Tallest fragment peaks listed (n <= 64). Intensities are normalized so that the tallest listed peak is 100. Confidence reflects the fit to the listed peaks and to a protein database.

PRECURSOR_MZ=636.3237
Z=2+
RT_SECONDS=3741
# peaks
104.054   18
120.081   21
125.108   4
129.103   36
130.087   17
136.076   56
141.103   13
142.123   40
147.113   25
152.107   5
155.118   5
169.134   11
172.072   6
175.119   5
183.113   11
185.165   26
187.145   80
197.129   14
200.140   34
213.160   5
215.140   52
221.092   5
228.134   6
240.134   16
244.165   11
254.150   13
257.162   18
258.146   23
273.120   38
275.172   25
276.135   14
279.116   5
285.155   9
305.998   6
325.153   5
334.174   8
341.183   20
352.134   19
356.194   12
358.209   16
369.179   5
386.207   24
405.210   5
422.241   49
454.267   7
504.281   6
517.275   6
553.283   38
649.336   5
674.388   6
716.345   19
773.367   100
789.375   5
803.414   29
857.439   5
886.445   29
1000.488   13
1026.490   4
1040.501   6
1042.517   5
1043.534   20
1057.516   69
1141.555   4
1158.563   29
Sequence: ITGNIGYMFQK (prob. 99%)
PTMs: none | Molecular formula: C58H90N14O16S | Mass error: -4.0 ppm | Order not fixed by the main ion series: none
Explained peaks: y6 (773.37), a2 (187.15), y9 (1057.52), Imm-Y (136.08), b2 (215.14), y3 (422.24), internal-TGN (273.12), y4 (553.28), y1-H2O (129.10), internal-NI-CO (200.14), y10 (1158.56), y7 (886.45), y1 (147.11), y2 (275.17), b4 (386.21), y2-NH3 (258.15), Imm-F (120.08), y5 (716.35), internal-GYM (352.13), Imm-M (104.05), y2-H2O (257.16), y1-NH3 (130.09), a4 (358.21), internal-FQ (276.14), b2-H2O (197.13), y8 (1000.49), b3-H2O (254.15), a3 (244.17), internal-GNI (285.16), internal-IGY (334.17), internal-GN (172.07), internal-NI (228.13), internal-GY (221.09), y3-NH3 (405.21), internal-MF (279.12), b4-NH3 (369.18)

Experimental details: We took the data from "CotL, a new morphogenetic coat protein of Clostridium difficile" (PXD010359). Sample origin: Clostridioides difficile 630. Experimental condition: strain: 630; material: spores; extract: total spore proteins, urea 8 M. Digestion of the proteins employed trypsin. The instrument was Q Exactive HF, and the fragmentation method was HCD.